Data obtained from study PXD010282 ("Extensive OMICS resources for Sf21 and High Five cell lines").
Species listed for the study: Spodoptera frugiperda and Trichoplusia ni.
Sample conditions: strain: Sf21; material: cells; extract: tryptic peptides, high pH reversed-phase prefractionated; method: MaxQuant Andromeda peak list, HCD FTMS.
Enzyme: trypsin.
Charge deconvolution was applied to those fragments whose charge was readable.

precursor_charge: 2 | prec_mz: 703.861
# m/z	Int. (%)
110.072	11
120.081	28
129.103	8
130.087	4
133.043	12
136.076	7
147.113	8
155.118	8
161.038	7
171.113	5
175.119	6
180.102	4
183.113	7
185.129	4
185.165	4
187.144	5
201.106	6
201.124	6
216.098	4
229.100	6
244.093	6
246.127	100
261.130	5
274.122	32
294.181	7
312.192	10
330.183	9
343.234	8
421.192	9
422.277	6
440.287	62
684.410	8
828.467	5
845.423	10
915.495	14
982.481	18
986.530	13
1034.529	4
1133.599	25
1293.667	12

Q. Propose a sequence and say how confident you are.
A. {"C(+57.02)IFASGSPFPPVK": 0.99}

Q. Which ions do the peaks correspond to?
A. y1 at 147.113, y3 at 343.234, y4 at 440.287, y6 at 684.410, y8 at 828.467, y9 at 915.495, y10 at 986.530, y11 at 1133.599, b2 at 274.122, b3 at 421.192, y1-H2O at 129.103, y1-NH3 at 130.087, y4-H2O at 422.277, a1 at 133.043, a2 at 246.127, internal-ASG at 216.098, internal-PPV at 294.181, immonium F at 120.081

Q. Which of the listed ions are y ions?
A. y1, y3, y4, y6, y8, y9, y10 and y11.

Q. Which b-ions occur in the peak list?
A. b2 and b3.

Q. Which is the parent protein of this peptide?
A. Malic enzyme (SFRICE_002061, A0A2H1V9X6, Spodoptera frugiperda), residues 470 to 482 (other genes whose proteins hold it: 2).